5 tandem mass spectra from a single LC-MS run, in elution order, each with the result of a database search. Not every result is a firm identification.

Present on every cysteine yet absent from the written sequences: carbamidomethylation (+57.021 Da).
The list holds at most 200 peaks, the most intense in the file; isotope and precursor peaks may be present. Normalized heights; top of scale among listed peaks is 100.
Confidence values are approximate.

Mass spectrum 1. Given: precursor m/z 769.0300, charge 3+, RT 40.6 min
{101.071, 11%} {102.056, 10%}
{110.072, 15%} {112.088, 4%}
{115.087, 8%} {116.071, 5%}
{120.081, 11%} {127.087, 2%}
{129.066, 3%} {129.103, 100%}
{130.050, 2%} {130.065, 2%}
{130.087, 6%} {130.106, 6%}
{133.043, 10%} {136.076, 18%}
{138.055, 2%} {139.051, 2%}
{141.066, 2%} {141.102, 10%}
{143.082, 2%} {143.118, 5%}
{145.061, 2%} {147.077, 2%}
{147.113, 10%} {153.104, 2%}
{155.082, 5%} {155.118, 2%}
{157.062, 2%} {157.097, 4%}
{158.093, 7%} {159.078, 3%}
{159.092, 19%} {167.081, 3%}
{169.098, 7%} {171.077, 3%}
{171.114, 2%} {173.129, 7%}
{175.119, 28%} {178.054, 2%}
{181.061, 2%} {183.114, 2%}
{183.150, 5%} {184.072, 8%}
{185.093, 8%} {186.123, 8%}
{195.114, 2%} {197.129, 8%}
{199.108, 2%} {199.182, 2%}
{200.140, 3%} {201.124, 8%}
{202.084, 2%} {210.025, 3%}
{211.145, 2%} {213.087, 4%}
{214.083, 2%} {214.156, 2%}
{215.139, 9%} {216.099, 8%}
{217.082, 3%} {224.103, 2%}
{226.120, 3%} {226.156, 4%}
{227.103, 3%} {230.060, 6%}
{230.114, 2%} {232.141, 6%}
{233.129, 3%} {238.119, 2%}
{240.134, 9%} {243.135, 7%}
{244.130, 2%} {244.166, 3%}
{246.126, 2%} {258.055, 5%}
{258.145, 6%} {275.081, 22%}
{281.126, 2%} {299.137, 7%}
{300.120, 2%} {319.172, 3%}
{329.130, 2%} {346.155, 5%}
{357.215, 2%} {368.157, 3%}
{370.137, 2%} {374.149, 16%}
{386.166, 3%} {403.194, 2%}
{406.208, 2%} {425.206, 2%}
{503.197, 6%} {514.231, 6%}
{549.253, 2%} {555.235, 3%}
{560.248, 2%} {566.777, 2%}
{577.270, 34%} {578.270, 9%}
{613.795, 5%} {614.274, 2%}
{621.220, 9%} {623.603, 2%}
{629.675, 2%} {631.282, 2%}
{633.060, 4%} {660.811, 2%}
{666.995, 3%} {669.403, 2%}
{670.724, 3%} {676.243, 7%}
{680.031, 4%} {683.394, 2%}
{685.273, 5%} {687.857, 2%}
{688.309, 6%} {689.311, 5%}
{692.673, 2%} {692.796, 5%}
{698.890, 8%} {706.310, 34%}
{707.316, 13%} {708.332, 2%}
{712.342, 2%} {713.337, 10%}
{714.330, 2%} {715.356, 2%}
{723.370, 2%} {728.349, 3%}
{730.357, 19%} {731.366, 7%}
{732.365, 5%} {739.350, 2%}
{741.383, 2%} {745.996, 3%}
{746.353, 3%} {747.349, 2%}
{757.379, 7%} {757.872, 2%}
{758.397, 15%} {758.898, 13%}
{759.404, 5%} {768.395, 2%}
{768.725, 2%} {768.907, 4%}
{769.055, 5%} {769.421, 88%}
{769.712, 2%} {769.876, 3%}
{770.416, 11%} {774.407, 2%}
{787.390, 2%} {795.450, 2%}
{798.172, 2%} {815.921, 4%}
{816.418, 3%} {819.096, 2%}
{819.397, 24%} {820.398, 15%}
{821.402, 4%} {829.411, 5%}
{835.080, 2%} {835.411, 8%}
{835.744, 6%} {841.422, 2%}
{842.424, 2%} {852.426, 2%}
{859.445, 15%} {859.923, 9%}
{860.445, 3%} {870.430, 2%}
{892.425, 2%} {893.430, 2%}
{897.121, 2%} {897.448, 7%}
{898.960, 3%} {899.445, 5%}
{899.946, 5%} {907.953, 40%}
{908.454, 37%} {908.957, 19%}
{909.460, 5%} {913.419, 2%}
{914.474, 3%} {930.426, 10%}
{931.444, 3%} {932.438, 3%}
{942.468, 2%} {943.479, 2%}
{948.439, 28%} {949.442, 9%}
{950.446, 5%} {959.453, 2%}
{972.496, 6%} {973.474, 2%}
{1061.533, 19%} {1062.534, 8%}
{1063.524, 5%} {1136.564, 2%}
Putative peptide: CNVEKVPSN[Deamidated]SQLEIEGNSSGR
ID confidence: moderate
Not ruled out: CNVEKVPSNSQ[Deamidated]LEIEGNSSGR, very weak
The site of the modification is ambiguous.
Peak identities for the leading candidate: immonium Q 101.071 | immonium E 102.056 | immonium R-17 112.088 | a(1) 133.043 | y(1)-17 158.093 | y(1) 175.119 | y(2) 232.141 | b(2)-17 258.055 | b(2) 275.081 | internal-PSN[Deamidated] 300.120 | y(3) 319.172 | a(3) 346.155 | internal-VEK 357.215 | b(3) 374.149 | y(4) 406.208 | b(4) 503.197 | y(6)-17 560.248 | y(6) 577.270 | y(6) M+1 578.270 | b(11)-17^2 614.274 | b(5) 631.282 | y(7)-18 688.309 | y(7)-18 M+1 689.311 | y(7) 706.310 | y(7) M+1 707.316 | b(6)-18 712.342 | b(6)-17 713.337 | b(6) 730.357 | b(6) M+1 731.366 | b(6) M+2 732.365 | y(8) 819.397 | y(8) M+1 820.398 | y(8) M+2 821.402 | y(9)-18 930.426 | y(9) 948.439 | y(9) M+1 949.442 | y(9) M+2 950.446 | y(10) 1061.533 | y(10) M+1 1062.534

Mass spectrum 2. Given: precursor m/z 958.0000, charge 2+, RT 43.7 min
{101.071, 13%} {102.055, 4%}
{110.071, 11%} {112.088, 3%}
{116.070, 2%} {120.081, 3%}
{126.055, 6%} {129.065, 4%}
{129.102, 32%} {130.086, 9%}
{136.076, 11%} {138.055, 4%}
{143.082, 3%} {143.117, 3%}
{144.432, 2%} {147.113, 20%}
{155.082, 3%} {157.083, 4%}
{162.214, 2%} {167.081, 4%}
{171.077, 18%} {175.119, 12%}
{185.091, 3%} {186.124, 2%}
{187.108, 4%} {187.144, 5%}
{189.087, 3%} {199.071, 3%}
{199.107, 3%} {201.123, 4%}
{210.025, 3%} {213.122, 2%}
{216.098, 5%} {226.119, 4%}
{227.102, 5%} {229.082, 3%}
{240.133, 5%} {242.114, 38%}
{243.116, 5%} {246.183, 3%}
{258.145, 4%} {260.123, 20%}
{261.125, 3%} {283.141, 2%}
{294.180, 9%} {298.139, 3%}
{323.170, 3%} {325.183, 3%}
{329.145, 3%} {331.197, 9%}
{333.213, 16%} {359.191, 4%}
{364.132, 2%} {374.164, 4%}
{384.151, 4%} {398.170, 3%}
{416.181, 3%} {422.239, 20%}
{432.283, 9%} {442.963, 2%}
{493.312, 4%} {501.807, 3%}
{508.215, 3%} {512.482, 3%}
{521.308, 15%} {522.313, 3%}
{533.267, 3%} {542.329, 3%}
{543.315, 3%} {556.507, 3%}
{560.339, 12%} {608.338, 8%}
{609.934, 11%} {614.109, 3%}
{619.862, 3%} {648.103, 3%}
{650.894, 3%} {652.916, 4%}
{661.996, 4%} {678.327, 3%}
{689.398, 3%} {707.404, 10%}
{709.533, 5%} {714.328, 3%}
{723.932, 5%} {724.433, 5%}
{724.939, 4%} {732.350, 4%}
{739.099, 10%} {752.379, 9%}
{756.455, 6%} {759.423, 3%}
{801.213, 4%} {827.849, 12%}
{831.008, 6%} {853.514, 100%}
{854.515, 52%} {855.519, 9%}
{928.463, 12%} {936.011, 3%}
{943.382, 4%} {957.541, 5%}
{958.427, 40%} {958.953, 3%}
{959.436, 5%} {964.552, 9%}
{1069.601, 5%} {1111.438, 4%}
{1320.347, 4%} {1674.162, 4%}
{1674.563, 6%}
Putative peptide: TSAVSSQANSQPPVQVSVK at M+1
ID confidence: strong
Peak identities: immonium Q 101.071 | y(1)-18 129.102 | y(1)-17 130.086 | y(1) 147.113 | b(2)-18 171.077 | b(2) 189.087 | internal-SAV-18 240.133 | b(3)-18 242.114 | b(3)-18 M+1 243.116 | y(2) 246.183 | internal-SAV 258.145 | b(3) 260.123 | b(3) M+1 261.125 | internal-PPV 294.180 | internal-QPP 323.170 | a(4) 331.197 | y(3) 333.213 | b(4) 359.191 | internal-SSQA 374.164 | internal-QPPV 422.239 | y(4) 432.283 | internal-PPVQV 521.308 | internal-PPVQV M+1 522.313 | y(5)-18 542.329 | y(5)-17 543.315 | y(5) 560.339 | internal-PPVQVS 608.338 | b(8) 732.350 | y(7) 756.455 | y(8) 853.514 | y(8) M+1 854.515 | y(8) M+2 855.519 | y(9)-17 964.552

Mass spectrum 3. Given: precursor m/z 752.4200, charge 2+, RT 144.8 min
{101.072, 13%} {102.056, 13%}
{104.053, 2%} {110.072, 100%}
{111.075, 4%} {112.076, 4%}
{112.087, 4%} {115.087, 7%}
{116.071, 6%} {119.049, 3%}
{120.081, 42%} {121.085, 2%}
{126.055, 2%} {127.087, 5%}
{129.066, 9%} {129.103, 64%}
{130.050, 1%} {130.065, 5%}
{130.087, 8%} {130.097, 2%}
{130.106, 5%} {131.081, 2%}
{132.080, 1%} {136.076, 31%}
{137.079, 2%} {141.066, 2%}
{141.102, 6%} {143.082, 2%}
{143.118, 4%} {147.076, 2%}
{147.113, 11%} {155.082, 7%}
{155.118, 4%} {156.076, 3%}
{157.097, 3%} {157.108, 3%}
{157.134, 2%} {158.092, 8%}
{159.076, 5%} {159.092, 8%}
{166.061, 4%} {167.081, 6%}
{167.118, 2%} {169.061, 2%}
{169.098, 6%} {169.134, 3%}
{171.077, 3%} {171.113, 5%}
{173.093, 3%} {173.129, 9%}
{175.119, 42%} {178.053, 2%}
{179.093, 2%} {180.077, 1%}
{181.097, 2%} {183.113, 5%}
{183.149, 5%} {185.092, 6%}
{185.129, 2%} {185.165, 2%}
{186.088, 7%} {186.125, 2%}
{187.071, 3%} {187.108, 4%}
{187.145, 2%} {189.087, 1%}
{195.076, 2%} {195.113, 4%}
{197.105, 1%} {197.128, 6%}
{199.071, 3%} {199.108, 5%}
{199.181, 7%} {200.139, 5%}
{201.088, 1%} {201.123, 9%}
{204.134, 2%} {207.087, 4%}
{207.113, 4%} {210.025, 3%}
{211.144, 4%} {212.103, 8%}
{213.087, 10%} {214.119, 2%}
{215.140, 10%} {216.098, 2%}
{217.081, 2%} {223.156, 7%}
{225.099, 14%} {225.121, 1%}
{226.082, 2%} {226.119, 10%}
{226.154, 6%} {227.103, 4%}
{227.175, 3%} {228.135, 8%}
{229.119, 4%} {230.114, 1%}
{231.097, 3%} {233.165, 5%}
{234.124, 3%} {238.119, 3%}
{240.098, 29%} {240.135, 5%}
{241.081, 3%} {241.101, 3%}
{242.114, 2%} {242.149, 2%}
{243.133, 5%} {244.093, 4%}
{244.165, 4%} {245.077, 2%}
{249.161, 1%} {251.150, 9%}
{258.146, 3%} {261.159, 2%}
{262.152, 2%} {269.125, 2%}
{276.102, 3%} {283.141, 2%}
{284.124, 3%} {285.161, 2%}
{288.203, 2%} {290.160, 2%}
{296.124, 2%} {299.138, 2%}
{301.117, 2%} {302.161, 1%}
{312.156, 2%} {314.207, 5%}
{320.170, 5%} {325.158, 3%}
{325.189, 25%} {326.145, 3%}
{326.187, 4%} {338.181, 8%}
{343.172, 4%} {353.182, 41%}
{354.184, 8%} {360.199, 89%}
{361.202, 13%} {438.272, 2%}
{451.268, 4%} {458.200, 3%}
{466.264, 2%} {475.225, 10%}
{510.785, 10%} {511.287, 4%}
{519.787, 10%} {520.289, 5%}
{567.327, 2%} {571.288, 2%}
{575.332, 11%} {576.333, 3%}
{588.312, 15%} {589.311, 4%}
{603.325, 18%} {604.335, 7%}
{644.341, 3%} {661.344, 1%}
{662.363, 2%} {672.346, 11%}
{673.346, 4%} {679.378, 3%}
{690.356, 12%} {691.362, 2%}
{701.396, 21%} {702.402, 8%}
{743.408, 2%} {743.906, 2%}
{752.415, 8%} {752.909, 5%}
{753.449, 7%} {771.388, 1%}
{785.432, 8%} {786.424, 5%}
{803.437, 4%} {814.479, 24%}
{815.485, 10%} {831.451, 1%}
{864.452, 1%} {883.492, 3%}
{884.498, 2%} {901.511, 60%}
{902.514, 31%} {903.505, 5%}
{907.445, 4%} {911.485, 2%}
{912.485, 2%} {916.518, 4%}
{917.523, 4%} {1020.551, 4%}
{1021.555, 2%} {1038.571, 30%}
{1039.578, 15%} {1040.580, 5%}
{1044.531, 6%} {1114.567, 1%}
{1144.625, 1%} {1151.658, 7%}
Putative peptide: [Gln->pyro-Glu]-QQILHSIIIDGQR
ID confidence: very strong
Mass error: +3.3 ppm
Peak identities: immonium Q 101.072 | immonium H 110.072 | immonium H M+1 111.075 | immonium R-17 112.087 | y(1)-18 157.108 | y(1)-17 158.092 | internal-SI-28 173.129 | y(1) 175.119 | internal-SI-18 183.113 | internal-GQ 186.088 | internal-HS-28 197.105 | internal-IL-28 199.181 | internal-SI 201.123 | internal-HS-18 207.087 | a(2) 212.103 | internal-LH-28 223.156 | internal-HS 225.099 | internal-IL 227.175 | internal-ID 229.119 | b(2) 240.098 | b(2) M+1 241.101 | internal-QI 242.149 | internal-LH 251.150 | internal-DGQ 301.117 | internal-SII 314.207 | internal-LHS-18 320.170 | a(3) 325.189 | internal-LHS 338.181 | y(3)-17 343.172 | b(3) 353.182 | b(3) M+1 354.184 | y(3) 360.199 | y(3) M+1 361.202 | a(4) 438.272 | internal-ILHS 451.268 | y(4)-17 458.200 | b(4) 466.264 | y(4) 475.225 | y(9)-18^2 510.785 | y(9)-18^2 M+1 511.287 | y(9)^2 519.787 | y(9)^2 M+1 520.289 | y(10)-18^2 567.327 | y(5)-17 571.288 | a(5) 575.332 | a(5) M+1 576.333 | y(5) 588.312 | y(5) M+1 589.311 | b(5) 603.325 | a(6) 662.363 | b(6)-18 672.346 | b(6)-18 M+1 673.346 | b(6) 690.356 | b(6) M+1 691.362 | y(6) 701.396 | y(6) M+1 702.402 | precursor-18^2 743.408 | precursor-17^2 743.906 | precursor^2 752.415 | b(7)-18 785.432 | b(7) 803.437 | y(7) 814.479 | y(7) M+1 815.485 | y(8)-18 883.492 | y(8)-18 M+1 884.498 | y(8) 901.511 | y(8) M+1 902.514 | b(8) 916.518 | b(8) M+1 917.523 | y(9)-18 1020.551 | y(9)-18 M+1 1021.555 | y(9) 1038.571 | y(9) M+1 1039.578 | y(9) M+2 1040.580 | b(10) 1144.625 | y(10) 1151.658

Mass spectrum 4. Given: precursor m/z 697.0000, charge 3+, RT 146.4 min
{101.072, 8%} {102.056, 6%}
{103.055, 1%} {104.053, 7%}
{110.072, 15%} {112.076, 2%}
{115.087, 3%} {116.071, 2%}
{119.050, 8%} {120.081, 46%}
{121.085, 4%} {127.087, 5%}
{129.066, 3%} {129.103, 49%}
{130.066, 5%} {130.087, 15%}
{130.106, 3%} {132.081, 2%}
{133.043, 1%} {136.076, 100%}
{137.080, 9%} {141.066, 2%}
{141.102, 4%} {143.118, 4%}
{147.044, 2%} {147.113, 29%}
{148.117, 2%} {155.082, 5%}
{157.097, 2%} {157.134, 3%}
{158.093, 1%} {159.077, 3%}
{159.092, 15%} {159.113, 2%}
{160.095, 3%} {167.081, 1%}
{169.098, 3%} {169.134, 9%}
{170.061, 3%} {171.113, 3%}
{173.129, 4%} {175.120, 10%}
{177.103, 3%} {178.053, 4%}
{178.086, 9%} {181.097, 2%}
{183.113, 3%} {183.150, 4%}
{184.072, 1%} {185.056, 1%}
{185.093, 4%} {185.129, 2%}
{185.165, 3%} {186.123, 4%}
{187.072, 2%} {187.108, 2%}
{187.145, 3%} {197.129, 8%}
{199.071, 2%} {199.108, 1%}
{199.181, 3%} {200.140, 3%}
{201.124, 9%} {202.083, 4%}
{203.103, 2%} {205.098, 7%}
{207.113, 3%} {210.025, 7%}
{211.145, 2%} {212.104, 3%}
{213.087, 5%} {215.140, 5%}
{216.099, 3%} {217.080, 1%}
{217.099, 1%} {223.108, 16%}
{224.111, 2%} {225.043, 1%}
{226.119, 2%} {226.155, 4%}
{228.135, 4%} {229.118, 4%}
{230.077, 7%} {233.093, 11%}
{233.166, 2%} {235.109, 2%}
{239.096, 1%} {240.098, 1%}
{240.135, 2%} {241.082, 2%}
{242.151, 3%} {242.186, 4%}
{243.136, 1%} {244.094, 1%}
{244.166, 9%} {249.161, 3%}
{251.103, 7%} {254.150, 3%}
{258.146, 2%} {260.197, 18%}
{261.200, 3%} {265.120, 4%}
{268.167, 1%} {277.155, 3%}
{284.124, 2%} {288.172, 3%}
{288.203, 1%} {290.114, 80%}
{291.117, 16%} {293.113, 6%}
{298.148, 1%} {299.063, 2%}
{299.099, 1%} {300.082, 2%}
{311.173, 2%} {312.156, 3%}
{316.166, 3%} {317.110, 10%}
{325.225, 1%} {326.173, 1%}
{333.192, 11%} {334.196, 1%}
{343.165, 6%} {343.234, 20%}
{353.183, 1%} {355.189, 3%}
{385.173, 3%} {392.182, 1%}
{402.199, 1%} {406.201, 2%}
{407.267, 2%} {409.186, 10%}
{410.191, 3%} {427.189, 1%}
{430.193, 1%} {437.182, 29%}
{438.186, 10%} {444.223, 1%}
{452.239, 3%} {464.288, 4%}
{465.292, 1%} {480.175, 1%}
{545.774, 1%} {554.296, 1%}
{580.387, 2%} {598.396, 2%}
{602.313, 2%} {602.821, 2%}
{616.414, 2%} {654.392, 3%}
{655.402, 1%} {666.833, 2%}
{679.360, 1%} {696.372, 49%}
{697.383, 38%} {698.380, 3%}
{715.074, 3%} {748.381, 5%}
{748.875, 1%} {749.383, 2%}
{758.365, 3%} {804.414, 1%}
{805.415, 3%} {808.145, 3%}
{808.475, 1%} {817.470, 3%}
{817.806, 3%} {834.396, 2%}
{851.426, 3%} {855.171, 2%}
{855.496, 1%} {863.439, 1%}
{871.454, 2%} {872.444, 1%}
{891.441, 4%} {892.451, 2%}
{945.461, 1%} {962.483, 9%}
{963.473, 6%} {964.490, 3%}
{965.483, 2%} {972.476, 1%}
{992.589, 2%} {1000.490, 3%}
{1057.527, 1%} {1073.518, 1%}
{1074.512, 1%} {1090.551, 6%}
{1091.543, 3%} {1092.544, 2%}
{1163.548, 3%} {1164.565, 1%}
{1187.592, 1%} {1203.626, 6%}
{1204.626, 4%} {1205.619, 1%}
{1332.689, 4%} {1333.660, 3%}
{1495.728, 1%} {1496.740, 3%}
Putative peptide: YSNDLYELQASRWEWK at M+1
ID confidence: strong
Peak identities: immonium Q 101.072 | immonium E 102.056 | y(1)-18 129.103 | y(1)-17 130.087 | y(1)-18 M+1 130.106 | immonium Y 136.076 | immonium Y M+1 137.080 | y(1) 147.113 | y(1) M+1 148.117 | immonium W 159.092 | immonium W M+1 160.095 | a(2) 223.108 | a(2) M+1 224.111 | b(2)-18 233.093 | b(2) 251.103 | internal-SND-18 299.099 | y(2)-17 316.166 | internal-SND 317.110 | y(2) 333.192 | y(2) M+1 334.196 | internal-DLY 392.182 | internal-SNDL 430.193 | y(3)-18 444.223 | b(4) 480.175 | y(8)^2 545.774 | y(9)^2 602.313 | y(10)^2 666.833 | y(5) 804.414 | y(5) M+1 805.415 | y(6) 891.441 | y(6) M+1 892.451 | y(7)-17 945.461 | y(7) 962.483 | y(8)-17 1073.518 | y(8)-17 M+1 1074.512 | y(8) 1090.551 | y(9) 1203.626 | y(9) M+1 1204.626 | y(11) 1495.728 | y(11) M+1 1496.740

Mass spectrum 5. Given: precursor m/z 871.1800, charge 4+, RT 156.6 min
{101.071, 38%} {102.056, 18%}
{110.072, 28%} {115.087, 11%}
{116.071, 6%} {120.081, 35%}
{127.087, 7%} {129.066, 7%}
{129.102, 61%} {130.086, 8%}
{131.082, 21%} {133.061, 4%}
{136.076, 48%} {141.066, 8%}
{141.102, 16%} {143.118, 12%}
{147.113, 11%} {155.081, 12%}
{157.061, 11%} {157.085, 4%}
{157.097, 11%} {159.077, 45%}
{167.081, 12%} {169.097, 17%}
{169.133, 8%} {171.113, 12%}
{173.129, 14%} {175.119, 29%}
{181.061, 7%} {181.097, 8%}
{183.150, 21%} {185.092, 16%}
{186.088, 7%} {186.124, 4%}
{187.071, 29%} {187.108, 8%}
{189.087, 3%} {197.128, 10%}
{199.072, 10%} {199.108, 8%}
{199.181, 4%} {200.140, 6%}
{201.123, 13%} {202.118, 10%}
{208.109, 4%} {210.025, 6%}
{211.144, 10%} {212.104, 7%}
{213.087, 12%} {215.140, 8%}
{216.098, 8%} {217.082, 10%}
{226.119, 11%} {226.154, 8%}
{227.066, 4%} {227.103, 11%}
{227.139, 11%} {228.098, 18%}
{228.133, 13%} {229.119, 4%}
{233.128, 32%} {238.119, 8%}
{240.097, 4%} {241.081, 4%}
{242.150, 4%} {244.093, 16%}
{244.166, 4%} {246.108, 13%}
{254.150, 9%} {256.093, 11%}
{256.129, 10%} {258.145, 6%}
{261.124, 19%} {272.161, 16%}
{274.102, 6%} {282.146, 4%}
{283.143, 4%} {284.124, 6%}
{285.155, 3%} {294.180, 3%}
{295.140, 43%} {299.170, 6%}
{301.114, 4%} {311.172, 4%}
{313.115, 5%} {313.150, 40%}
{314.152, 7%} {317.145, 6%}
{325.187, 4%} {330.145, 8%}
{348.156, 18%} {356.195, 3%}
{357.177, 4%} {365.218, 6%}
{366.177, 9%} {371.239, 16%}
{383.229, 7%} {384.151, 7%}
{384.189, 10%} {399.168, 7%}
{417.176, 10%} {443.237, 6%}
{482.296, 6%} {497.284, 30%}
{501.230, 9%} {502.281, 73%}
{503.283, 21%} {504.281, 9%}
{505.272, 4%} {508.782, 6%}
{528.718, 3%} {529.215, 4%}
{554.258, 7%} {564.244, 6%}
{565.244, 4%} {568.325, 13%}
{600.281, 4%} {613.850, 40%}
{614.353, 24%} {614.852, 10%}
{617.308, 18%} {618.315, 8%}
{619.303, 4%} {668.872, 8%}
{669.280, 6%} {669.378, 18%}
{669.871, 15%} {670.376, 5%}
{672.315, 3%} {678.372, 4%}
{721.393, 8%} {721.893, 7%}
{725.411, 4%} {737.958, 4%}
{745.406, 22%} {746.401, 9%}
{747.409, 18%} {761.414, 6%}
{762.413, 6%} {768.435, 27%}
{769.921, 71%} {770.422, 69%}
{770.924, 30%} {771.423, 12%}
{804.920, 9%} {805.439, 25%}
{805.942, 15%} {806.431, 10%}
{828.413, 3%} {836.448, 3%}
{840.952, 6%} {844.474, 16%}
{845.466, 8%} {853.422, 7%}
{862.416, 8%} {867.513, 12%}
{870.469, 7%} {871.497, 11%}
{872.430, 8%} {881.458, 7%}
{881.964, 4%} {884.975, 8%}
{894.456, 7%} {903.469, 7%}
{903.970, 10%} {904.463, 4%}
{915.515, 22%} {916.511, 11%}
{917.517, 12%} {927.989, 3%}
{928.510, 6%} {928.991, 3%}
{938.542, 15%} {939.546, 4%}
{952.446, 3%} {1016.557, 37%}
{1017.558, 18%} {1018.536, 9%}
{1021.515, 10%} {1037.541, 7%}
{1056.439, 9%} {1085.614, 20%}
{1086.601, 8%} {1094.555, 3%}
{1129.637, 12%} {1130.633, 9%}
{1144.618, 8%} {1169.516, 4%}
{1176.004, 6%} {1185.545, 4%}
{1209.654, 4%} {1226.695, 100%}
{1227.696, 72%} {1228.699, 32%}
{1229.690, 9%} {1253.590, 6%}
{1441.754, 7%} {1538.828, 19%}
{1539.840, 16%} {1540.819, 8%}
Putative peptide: SALPYSSFSSDQGLGESSAAPSQPITAVKDMPVR at M+1
ID confidence: strong
Peak identities: immonium Q 101.071 | immonium E 102.056 | immonium F 120.081 | a(2) 131.082 | immonium Y 136.076 | b(2)-18 141.066 | b(2) 159.077 | y(1) 175.119 | y(3)^2 186.124 | internal-SSA-18 228.098 | internal-GLG 228.133 | internal-APS-18 238.119 | a(3) 244.166 | internal-SSA 246.108 | b(3)-18 254.150 | internal-GES-18 256.093 | internal-APS 256.129 | b(3) 272.161 | internal-GES 274.102 | internal-PSQ-18 295.140 | internal-QGL 299.170 | internal-DQG 301.114 | internal-PSQ 313.150 | internal-PSQ M+1 314.152 | internal-SSAA 317.145 | internal-PYS-18 330.145 | internal-PYS 348.156 | internal-QGLG 356.195 | internal-GLGE 357.177 | y(3) 371.239 | internal-PITA 383.229 | internal-APSQ 384.189 | internal-PITAV 482.296 | y(4) 502.281 | y(4) M+1 503.283 | y(9)^2 508.782 | y(5)-17 600.281 | y(11)^2 613.850 | y(11)^2 M+1 614.353 | y(11)^2 M+2 614.852 | y(5) 617.308 | y(5) M+1 618.315 | b(6) 619.303 | y(12)-18^2 668.872 | y(12)-18^2 M+1 669.378 | y(13)^2 721.393 | y(13)^2 M+1 721.893 | y(6) 745.406 | y(14)-17^2 761.414 | y(14)^2 769.921 | y(14)^2 M+1 770.422 | y(14)^2 M+2 770.924 | y(14)^2 M+3 771.423 | y(15)^2 805.439 | y(15)^2 M+1 805.942 | y(16)^2 840.952 | y(7) 844.474 | y(8) 915.515 | y(8) M+1 916.511 | y(8) M+2 917.517 | y(18)^2 927.989 | y(9) 1016.557 | y(9) M+1 1017.558 | y(10) 1129.637 | y(10) M+1 1130.633 | y(11)-17 1209.654 | y(11) 1226.695 | y(11) M+1 1227.696 | y(11) M+2 1228.699 | y(14) 1538.828 | y(14) M+1 1539.840

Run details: The sample was obtained from Homo sapiens. Recorded for this sample: material: peripheral blood mononuclear cells; treatment: inflammatory stimulation plus dexamethasone; extract: nuclear proteins; method: Q Exactive LC-MS/MS. Digestion: trypsin. The peptide ions were fragmented by HCD.